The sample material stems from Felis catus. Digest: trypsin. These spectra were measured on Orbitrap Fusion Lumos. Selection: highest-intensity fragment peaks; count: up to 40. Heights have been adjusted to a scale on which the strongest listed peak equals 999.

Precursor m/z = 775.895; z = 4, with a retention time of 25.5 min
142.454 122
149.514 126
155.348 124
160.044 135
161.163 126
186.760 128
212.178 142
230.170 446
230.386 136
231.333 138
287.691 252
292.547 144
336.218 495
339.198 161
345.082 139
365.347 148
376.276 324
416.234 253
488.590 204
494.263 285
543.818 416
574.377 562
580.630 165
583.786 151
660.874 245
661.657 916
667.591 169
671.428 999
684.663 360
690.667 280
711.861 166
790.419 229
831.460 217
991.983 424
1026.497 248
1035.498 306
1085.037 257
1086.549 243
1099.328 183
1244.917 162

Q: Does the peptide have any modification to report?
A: Yes, it carries a TMT 6/10/11-plex tag on the N-terminus, a TMT 6/10/11-plex tag on K6, carbamidomethylation on C9, carbamidomethylation on C11, carbamidomethylation on C17 and a TMT 6/10/11-plex tag on K21.

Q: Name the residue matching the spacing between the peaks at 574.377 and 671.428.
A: Subtraction gives 97.051, which matches the residue mass of proline (P) (97.053).

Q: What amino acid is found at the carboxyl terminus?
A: The residue is lysine (K).

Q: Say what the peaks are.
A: 230.170 = cleaved tag | 287.691 = y3(2+) | 336.218 = y4(2+) | 376.276 = y1 | 416.234 = b2 | 494.263 = b9(3+) | 543.818 = b6(2+) | 574.377 = y3 | 580.630 = b11(3+) | 660.874 = b8(2+) | 661.657 = b13(3+) | 671.428 = y4 | 690.667 = b14(3+) | 790.419 = b10(2+) | 831.460 = y5 | 991.983 = b13(2+) | 1026.497 = b14-H2O(2+) | 1035.498 = b14(2+) | 1085.037 = b15(2+)

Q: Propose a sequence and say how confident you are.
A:
1) (tmt)-ADQQGK(tmt)PHC(cam)VC(cam)QDSVTC(cam)PPTK(tmt)	firm, 99%